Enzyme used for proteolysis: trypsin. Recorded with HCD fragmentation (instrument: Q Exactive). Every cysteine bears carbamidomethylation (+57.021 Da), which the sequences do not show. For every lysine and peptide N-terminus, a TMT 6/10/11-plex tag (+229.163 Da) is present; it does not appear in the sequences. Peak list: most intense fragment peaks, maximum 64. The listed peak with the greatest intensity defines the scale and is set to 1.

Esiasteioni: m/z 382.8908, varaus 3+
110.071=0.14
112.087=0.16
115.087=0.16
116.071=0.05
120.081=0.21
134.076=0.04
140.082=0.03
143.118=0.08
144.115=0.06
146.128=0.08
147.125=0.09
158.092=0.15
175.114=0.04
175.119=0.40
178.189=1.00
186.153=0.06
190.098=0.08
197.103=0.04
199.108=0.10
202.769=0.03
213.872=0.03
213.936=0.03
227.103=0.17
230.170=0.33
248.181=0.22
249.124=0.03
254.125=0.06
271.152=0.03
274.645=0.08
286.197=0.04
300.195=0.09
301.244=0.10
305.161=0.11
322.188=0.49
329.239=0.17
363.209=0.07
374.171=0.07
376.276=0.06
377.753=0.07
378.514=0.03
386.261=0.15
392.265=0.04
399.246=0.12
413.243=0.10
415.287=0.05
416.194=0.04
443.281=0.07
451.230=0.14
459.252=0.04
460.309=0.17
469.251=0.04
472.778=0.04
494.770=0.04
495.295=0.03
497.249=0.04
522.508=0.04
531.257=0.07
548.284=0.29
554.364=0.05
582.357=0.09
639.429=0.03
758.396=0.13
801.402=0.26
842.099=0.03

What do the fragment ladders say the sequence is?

Precursor m/z = 382.8908, charge = 3+, neutral mass = 1145.651 Da.

The y series goes from the C-terminus, and its starting value is water plus a proton (19.018):
y1 175.119: +156.101 = R
y2 322.188: +147.069 = F
y3 451.230: +129.042 = E
y4 548.284: +97.054 = P
From: last y ion; to: whole peptide (MH+); difference: 598.37 = an open gap

Reading the b ions from the N-terminus, with a proton (1.007) as the start:
b1 329.239: +328.232 = V with the terminal +229.16
b2 386.261: +57.022 = G
b3 443.281: +57.020 = G

The complement of y 548.284 lies 156.10 from b 443.281: R

Calculated mass 1145.651 Da; matched peptide VGGRPEFR.

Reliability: almost certain
Peak annotations: 112.087: Imm-R-NH3, 120.081: Imm-F, 158.092: y1-NH3, 175.119: y1, 199.108: internal PE-CO, 227.103: internal PE, 230.170: tag ion, 271.152: internal GGR, 274.645: y4++, 300.195: b4++, 301.244: a1, 305.161: y2-NH3, 322.188: y2, 329.239: b1, 374.171: internal PEF, 386.261: b2, 413.243: b6++, 415.287: a3, 443.281: b3, 451.230: y3, 531.257: y4-NH3, 548.284: y4, 582.357: b4-NH3, 801.402: y7-NH3